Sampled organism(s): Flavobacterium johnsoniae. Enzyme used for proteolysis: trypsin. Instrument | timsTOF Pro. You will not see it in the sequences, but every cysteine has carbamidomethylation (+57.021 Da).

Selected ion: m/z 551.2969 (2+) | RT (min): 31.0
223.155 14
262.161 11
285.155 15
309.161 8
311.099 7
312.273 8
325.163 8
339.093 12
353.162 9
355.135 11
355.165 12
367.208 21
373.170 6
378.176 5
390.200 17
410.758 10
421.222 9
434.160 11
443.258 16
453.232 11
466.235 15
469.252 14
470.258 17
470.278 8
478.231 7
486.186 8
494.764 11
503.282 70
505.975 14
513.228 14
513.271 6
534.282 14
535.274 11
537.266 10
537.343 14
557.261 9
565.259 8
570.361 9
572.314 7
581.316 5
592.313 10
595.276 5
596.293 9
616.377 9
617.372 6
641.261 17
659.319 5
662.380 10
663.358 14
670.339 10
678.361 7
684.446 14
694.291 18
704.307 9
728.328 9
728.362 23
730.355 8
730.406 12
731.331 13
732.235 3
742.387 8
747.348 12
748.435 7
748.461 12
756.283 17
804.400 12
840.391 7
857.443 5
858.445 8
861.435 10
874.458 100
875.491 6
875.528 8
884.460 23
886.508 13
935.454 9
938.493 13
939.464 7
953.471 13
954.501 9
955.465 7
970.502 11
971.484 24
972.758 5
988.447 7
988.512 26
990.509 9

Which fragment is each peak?
y3 (390.200) | y4 (503.282) | y5 (616.377) | y6 (730.406) | y8 (874.458) | y9 (988.512) | y9++ (494.764) | b3 (285.155) | b9 (955.465) | y3-NH3 (373.170) | y8-NH3 (857.443) | y9-H2O (970.502) | y9-NH3 (971.484) | b4-NH3 (355.165) | b6-H2O (581.316) | int(NILE) (470.258)

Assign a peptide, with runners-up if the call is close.
INGSNILENK (0.99)

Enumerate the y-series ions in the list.
y3, y4, y5, y6, y8 and y9.

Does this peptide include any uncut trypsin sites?
None were missed.

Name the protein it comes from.
Uncharacterized protein (Fjoh_0402, A5FMY6), residues 26 to 35.

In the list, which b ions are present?
b3 and b9.